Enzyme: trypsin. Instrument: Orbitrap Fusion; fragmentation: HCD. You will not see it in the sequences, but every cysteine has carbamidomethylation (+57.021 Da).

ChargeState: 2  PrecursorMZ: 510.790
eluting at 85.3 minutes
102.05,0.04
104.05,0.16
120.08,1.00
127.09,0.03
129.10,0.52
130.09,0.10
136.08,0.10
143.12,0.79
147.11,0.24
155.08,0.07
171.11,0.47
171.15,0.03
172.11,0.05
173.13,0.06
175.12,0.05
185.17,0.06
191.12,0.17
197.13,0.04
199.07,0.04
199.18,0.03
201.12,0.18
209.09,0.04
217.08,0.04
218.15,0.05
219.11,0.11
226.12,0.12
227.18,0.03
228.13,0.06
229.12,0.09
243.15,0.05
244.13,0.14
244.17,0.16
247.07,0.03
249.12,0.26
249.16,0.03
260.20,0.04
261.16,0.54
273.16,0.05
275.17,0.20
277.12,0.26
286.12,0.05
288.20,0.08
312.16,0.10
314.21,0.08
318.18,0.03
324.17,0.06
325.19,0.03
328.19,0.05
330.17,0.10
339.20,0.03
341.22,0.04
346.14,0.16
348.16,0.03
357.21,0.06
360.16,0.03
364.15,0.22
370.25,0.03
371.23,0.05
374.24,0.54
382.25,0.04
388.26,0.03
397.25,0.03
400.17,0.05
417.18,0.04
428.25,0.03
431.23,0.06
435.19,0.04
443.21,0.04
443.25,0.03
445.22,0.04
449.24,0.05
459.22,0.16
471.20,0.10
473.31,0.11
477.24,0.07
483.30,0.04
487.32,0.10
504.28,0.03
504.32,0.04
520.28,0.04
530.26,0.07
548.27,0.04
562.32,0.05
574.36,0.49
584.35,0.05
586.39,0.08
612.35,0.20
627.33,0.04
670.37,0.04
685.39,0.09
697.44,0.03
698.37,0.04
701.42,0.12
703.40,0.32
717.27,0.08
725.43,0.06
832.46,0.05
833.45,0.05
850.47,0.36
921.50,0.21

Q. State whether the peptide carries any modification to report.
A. None to report.

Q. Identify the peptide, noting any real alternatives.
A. VAFESLLNK
Confidence in the match: confident

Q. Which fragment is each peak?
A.
102.05 immonium E
120.08 immonium F
129.10 y1-H2O
130.09 y1-NH3
143.12 a2
147.11 y1
171.11 b2
173.13 int SL-CO
191.12 int AF-CO
199.07 int ES-H2O
199.18 int LL-CO
201.12 int SL
217.08 int ES
219.11 int AF
227.18 int LL
228.13 int LN
243.15 y2-H2O
244.13 y2-NH3
244.17 y4^2
249.12 int FE-CO
261.16 y2
277.12 int FE
312.16 int ESL-H2O
314.21 int SLL
318.18 b3
330.17 int ESL
341.22 int LLN
346.14 int FES-H2O
348.16 int AFE
357.21 y3-NH3
364.15 int FES
374.24 y3
428.25 int SLLN
435.19 int AFES
443.25 int ESLL
477.24 int FESL
487.32 y4
574.36 y5
685.39 y6-H2O
703.40 y6
832.46 y7-H2O
833.45 y7-NH3
850.47 y7
921.50 y8